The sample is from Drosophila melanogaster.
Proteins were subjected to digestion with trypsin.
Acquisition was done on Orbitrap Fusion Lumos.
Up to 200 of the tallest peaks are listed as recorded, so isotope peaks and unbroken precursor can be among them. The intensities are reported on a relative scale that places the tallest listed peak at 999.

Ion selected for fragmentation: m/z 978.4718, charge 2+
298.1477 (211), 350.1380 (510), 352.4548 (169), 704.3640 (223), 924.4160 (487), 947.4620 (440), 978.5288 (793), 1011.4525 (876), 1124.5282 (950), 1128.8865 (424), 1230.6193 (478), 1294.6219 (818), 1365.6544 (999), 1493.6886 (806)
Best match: YGEIQAGLLSSLDAM[Oxidation]SER
Estimated probability: 90%
Modified residues: oxidation on M15 | Formula: C82H134N22O31S | Error: -0.8 ppm | Bond coverage: 6 of 17 | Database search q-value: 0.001 | Measured neutral mass: 1954.929 Da | Order not fixed by the main ion series: Y1-E3, I4-Q5, G7-L8, S11-R18
Labelled peaks: b_3 = 350.1380, y_8 = 924.4160, y_9 = 1011.4525, y_10 = 1124.5282, y_12 = 1294.6219, y_13 = 1365.6544